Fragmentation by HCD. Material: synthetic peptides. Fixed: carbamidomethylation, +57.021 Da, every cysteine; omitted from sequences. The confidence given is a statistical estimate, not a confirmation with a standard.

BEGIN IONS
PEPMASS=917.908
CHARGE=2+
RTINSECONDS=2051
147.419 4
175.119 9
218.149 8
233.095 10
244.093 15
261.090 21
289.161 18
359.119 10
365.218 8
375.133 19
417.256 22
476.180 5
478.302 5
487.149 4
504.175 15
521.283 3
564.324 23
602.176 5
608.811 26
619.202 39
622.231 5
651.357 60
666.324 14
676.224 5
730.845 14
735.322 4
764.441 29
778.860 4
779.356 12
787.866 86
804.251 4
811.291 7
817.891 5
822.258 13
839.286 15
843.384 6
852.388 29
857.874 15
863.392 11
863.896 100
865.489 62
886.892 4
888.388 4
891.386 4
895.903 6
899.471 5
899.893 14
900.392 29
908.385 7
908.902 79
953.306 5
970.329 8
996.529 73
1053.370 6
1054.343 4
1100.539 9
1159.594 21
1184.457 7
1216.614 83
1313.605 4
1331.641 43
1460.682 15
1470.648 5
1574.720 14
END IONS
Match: MENEDGYMTLSFKNR
ID confidence: near certain
Mods: none | Explained intensity: 78% | Cleavages seen: 14 of 14 | Residues whose order the peaks leave open: none
Peaks accounted for: 175.119 [y(1)], 289.161 [y(2)], 417.256 [y(3)], 564.324 [y(4)], 651.357 [y(5)], 764.441 [y(6)], 865.489 [y(7)], 996.529 [y(8)], 1159.594 [y(9)], 1216.614 [y(10)], 608.811 [y(10)²⁺], 1331.641 [y(11)], 666.324 [y(11)²⁺], 1460.682 [y(12)], 730.845 [y(12)²⁺], 1574.720 [y(13)], 787.866 [y(13)²⁺], 852.388 [y(14)²⁺], 261.090 [b(2)], 375.133 [b(3)], 504.175 [b(4)], 619.202 [b(5)], 676.224 [b(6)], 839.286 [b(7)], 970.329 [b(8)], 1184.457 [b(10)], 778.860 [y(13)-H2O²⁺], 779.356 [y(13)-NH3²⁺], 843.384 [y(14)-H2O²⁺], 487.149 [b(4)-NH3], 602.176 [b(5)-NH3], 822.258 [b(7)-NH3], 953.306 [b(8)-NH3], 1053.370 [b(9)-H2O], 1054.343 [b(9)-NH3], 233.095 [a(2)], 476.180 [a(4)], 811.291 [a(7)], 908.902 [precursor-H2O²⁺], 244.093 [internal EN], 359.119 [internal NED]